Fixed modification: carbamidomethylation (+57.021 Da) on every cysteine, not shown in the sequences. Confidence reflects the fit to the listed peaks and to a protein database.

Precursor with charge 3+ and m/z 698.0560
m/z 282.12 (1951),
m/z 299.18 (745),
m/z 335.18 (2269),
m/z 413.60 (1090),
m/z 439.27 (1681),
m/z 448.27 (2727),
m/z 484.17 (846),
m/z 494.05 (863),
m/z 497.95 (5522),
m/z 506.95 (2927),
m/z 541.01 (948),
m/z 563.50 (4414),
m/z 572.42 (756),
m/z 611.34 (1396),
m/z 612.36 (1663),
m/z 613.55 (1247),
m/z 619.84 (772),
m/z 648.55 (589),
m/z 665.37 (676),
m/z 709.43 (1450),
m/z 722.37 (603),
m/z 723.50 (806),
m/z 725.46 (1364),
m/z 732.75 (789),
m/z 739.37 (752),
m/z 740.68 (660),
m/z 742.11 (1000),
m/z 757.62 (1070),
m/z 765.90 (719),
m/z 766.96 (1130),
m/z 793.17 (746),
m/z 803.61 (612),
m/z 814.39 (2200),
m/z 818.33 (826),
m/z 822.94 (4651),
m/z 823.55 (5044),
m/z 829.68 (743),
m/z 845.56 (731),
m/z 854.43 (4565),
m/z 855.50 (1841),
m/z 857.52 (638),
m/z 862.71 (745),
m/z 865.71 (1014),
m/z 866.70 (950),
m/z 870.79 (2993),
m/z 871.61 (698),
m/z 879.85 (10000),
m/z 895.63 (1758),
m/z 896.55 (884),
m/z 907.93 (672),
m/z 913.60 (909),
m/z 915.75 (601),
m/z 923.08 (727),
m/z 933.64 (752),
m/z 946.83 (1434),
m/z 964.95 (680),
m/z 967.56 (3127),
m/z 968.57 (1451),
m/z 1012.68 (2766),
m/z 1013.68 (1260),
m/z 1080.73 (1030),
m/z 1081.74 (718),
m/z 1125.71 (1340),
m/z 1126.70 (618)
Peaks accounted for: 335.18 is y3 +STK, 448.27 is y4 +I, 611.34 is y5 +Y, 739.37 is y6 +Q, 854.43 is y7 +D, 967.56 is y8 +I, 1080.73 is y9 +L, 541.01 is y9^2, 612.36 is b5, 725.46 is b6 +I, 913.60 is b8 +TS, 1012.68 is b9 +V, 506.95 is b9^2, 1125.71 is b10 +L, 563.50 is b10^2, 619.84 is b11^2 +I, 822.94 is b14^2 +DQY, 879.85 is b15^2 +I, 923.08 is b16^2 +S, 722.37 is y6-17, 845.56 is y15-18^2, 497.95 is b9-18^2, 855.50 is y7 M+1, 1013.68 is b9 M+1, 1081.74 is y9 M+1, 1126.70 is b10 M+1
Candidate peptides:
* RLDINITSVLIDQYISTK | high, 99%
Modifications: none
Molecular formula: C93H158N24O30
Precursor error: -5.4 ppm
Explained intensity: 58%
Bonds covered: 11 of 17
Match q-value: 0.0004
Neutral mass: 2091.146 Da

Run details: Species in the dataset: Mus musculus and Rattus norvegicus. The sample: method: Orbitrap Elite, nanoLC-MS/MS, CID top-10, positive; genotype: wild type; treatment: affinity purification with anti-His-tag antibody. Digestion protease: trypsin. The fragments were produced by CID. Fragment masses are of low resolution, good to about 0.5 m/z.